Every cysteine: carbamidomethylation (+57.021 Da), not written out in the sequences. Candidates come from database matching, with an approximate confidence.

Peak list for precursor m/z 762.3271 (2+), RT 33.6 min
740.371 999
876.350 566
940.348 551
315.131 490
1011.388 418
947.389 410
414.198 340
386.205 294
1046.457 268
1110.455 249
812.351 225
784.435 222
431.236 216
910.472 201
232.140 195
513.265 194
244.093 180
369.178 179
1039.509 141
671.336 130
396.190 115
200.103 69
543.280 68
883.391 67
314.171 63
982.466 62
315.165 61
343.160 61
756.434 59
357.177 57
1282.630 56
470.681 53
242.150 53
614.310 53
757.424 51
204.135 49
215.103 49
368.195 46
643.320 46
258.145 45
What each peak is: 232.140 -> y2, 940.348 -> y8, 470.681 -> y8^2+, 1011.388 -> y9, 1110.455 -> y10, 200.103 -> b3, 315.131 -> b4, 414.198 -> b5, 513.265 -> b6, 876.350 -> y8-CH4SO, 947.389 -> y9-CH4SO, 1046.457 -> y10-CH4SO, 396.190 -> b5-H2O, 386.205 -> a5, 244.093 -> int(GAD), 314.171 -> int(DVV), 343.160 -> int(GADV)
Rank 1: AGADVVAPSDM[+15.9949]M[+15.9949]DGR
Confidence: 0.90
Modified residues: oxidation on M11 and oxidation on M12
Molecular formula: C59H98N18O25S2
Theoretical neutral mass: 1522.6392 Da
Error: +0.3 ppm
Explained intensity: 59%
Backbone bonds with an ion: 6 of 14
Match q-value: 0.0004

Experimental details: Peptides were generated by digestion with trypsin. Instrument used: Q Exactive.